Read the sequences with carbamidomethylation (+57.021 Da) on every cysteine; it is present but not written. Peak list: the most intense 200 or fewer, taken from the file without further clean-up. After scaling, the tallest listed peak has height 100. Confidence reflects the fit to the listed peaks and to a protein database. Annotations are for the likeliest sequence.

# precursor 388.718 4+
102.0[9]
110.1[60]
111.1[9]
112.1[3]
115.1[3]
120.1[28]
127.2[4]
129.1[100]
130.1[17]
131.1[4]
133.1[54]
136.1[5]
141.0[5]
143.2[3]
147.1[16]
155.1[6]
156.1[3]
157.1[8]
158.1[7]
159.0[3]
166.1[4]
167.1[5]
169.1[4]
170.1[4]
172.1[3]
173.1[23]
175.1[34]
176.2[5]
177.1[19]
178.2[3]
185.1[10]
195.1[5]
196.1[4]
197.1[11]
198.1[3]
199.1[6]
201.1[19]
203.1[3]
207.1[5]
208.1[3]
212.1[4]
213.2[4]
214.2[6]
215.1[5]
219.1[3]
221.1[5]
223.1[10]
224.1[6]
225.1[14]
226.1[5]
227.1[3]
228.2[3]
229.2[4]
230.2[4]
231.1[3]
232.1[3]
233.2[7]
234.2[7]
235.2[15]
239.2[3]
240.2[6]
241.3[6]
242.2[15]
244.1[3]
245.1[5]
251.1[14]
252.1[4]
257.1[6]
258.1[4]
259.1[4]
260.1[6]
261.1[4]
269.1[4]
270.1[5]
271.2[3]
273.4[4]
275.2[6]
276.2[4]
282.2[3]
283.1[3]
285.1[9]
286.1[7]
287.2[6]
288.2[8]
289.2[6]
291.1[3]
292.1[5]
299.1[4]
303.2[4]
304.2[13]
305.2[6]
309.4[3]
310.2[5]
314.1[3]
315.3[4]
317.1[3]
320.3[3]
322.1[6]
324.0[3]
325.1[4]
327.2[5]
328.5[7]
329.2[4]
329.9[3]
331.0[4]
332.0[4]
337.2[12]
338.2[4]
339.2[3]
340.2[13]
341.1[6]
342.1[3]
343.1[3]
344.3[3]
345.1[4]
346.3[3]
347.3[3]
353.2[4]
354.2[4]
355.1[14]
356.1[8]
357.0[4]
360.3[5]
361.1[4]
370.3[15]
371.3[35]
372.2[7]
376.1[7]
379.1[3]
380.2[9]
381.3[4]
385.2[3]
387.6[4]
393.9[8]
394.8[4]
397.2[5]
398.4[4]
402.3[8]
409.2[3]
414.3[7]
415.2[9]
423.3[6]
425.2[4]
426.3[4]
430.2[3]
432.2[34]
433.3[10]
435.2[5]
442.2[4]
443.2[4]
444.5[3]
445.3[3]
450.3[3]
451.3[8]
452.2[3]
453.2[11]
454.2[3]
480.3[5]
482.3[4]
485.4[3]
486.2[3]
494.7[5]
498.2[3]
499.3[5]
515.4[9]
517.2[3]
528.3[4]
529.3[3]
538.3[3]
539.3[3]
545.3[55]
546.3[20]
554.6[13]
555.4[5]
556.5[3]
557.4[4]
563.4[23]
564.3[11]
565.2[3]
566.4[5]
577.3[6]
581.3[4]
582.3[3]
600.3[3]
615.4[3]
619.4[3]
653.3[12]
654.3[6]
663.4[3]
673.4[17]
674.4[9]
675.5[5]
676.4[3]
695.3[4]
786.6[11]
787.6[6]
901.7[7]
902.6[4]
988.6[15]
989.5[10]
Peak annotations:
y1+	175.1
y2+	304.2
y3+	432.2
y4+	545.3
y5+	673.4
y5++	337.2
y6+	786.6
y8+	988.6
y9++	563.4
b2+	185.1
y3-NH3+	415.2
immonium H	110.1
y3+ M+1	433.3
y5+ M+1	674.4
y6+ M+1	787.6
y8+ M+1	989.5
Matches:
1. LAELHSDLKIQER 99%
Intensity explained: 21% | Bond coverage: 9 of 12 | Species: Mus musculus | Order not fixed by the main ion series: L1-A2, E3-L4, S6-D7

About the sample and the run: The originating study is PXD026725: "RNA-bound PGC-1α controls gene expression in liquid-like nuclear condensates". Species of origin: Mus musculus. Proteins were cut into peptides with trypsin. Fragment m/z values are accurate only to about 0.5.